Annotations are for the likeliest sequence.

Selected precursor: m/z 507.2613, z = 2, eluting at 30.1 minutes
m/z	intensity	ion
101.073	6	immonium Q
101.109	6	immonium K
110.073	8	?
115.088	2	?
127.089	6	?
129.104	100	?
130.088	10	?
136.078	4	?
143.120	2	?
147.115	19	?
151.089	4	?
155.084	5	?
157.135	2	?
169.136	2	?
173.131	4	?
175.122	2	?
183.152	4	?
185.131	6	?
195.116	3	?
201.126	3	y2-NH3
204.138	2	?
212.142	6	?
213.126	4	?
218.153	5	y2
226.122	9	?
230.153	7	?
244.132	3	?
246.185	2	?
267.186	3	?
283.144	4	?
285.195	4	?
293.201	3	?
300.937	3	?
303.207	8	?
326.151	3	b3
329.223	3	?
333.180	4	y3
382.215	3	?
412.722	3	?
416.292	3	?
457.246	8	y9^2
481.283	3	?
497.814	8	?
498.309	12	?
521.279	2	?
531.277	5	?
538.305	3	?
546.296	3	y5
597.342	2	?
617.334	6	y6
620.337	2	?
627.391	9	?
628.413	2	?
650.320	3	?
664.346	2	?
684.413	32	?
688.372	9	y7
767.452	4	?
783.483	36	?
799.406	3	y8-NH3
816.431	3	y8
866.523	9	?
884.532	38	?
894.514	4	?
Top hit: [Carbamyl]-GPQAANVDKA - 0.40
Neutral mass: 1012.508 Da

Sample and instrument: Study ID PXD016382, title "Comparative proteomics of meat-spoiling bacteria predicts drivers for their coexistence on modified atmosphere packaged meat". Sample details: material: bacterial cells; medium: meat simulation medium; time: exponential growth phase. Proteolysis: trypsin. Measured on Q Exactive HF-X (HCD).